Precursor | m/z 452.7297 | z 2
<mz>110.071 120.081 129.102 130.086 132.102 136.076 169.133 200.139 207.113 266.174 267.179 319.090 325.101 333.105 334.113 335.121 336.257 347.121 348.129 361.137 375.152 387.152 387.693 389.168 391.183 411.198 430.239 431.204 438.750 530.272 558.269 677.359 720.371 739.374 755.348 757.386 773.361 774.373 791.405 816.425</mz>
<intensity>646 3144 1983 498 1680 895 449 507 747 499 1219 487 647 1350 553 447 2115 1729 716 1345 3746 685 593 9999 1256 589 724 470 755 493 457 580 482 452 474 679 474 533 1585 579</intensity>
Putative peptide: FSSHVGGTL - 90%
Modified residues: none
Error: -0.2 ppm
Bonds covered: 3 of 8
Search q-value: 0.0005
From protein: Inter-alpha-trypsin inhibitor heavy chain H4 (ITIH4, Q14624)
Measured neutral mass: 903.445 Da
Order not shown by the fragments: S2-V5, G6-T8
Ions assigned: 120.081 (immonium F); 132.102 (y1); 207.113 (a2); 757.386 (y8); 110.071 (immonium H); 530.272 (a5); 755.348 (b8-18); 773.361 (b8); 558.269 (b5); 739.374 (y8-18)

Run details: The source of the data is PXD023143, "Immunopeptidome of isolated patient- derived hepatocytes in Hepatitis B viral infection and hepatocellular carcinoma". The sample originates from Homo sapiens. No protease step here; the peptides were measured undigested. Fragmentation was carried out by HCD, with Orbitrap Fusion Lumos as the instrument.